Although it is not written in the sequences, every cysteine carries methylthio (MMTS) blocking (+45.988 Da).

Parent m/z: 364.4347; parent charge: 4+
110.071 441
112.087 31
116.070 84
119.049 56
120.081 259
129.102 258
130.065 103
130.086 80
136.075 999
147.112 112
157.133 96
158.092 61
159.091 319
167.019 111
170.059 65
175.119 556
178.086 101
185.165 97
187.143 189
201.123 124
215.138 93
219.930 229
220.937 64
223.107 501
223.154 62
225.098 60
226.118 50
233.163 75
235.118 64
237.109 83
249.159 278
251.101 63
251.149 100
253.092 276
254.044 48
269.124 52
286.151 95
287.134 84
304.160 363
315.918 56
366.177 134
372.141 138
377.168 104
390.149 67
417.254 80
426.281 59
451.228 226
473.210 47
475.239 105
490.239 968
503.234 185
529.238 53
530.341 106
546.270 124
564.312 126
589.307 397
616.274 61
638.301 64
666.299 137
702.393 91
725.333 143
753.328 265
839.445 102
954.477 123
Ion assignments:
* 175.119 = y1 +R
* 304.160 = y2 +E
* 490.239 = y3 +W
* 589.307 = y4 +V
* 702.393 = y5 +I
* 839.445 = y6 +H
* 954.477 = y7 +D
* 546.270 = y8(2+) +H
* 251.101 = b2 +SY
* 616.274 = b5 +LHD
* 753.328 = b6 +H
* 377.168 = b6(2+)
* 158.092 = y1-NH3
* 286.151 = y2-H2O
* 287.134 = y2-NH3
* 473.210 = y3-NH3
* 237.109 = y3-NH3(2+)
* 223.107 = a2
* 725.333 = a6
* 223.154 = internal-LH-CO
* 225.098 = internal-HD-CO
* 251.149 = internal-LH
* 253.092 = internal-HD
* 366.177 = internal-LHD
* 390.149 = internal-HDH
* 503.234 = internal-LHDH
* 529.238 = internal-YLHD
* 110.071 = Imm-H
* 112.087 = Imm-R-NH3
* 136.075 = Imm-Y
* 159.091 = Imm-W
Best candidate: SYLHDHIVWER (prob. 0.99)
Molecular formula: C67H95N19O18 | Calculated mass: 1453.7102 Da | Precursor mass error: -0.4 ppm | Bonds covered: 9 of 10 | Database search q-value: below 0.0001 | Precursor neutral mass: 1453.710 Da | Order taken from the database: S1-Y2

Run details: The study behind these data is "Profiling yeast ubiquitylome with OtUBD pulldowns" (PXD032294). In terms of species, the sample is from Saccharomyces cerevisiae. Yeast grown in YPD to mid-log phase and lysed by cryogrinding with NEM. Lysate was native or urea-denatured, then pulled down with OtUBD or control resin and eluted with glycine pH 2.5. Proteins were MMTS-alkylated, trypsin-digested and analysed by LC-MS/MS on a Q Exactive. Sample conditions: material: whole cell lysate, affinity pulldown eluate; medium: YPD; time: mid-exponential phase. Digestion of the proteins employed trypsin. These spectra were measured on Q Exactive.